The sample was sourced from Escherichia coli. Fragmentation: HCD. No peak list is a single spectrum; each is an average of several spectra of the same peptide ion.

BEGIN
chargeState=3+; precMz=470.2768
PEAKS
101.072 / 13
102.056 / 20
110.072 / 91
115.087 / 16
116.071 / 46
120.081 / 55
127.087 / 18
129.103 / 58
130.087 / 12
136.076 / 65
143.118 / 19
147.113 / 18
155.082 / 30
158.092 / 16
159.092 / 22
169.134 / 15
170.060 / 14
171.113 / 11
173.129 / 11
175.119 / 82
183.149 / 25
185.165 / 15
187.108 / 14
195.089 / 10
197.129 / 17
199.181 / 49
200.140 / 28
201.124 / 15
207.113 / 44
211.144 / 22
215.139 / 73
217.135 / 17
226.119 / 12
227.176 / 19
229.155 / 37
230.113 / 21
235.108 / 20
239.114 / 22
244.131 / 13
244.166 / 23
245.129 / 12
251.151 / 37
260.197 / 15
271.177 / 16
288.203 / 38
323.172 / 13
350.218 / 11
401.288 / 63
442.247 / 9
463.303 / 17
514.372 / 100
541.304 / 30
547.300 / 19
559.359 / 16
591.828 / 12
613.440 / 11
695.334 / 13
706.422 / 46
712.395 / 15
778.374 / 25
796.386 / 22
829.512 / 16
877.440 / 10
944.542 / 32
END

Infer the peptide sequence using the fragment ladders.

The precursor has m/z 470.2768 and charge 3+, which gives a neutral mass of 1407.809 Da.

y series read C-terminus first; origin at water plus a proton (19.018):
y1 175.119: +156.101 = R
y2 288.203: +113.084 = L/I
y3 401.288: +113.085 = L/I
y4 514.372: +113.084 = L/I
y5 613.440: +99.068 = V
y7 829.512: +216.072 = a gap consistent with D + T, or E + S
y8 944.542: +115.030 = D
Gap between the last y ion and the whole peptide (MH+): 464.27 = residues left unassigned

Series: b; read from: N-terminus; start: a proton (1.007):
b2 227.176: +226.169 = possibly L/I + L/I
b? 695.334: +468.158 = residues left unassigned
b? 796.386: +101.052 = T

The complement of y 944.542 lies 238.11 from b 227.176: a gap consistent with H + T
The complement of y 829.512 lies 115.02 from b 695.334: D

That gives [226.169 Da][238.11 Da]DDTVLLLR; these steps do not settle the rest. I and L are not distinguished.

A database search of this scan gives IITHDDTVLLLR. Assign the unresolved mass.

226.169 = II (calculated 226.168)
238.11 = TH (calculated 238.107)
Whole peptide: calculated 1407.809 Da, measured 1407.809.

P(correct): 0.99
What each peak is: y1 175.119 | y2 288.203 | y3 401.288 | y4 514.372 | y5 613.440 | y7 829.512 | y8 944.542 | y9++ 541.304 | y10++ 591.828 | b2 227.176 | b6 695.334 | b7 796.386 | y1-NH3 158.092 | y2-NH3 271.177 | b7-H2O 778.374 | b8-H2O 877.440 | a2 199.181 | imm H 110.072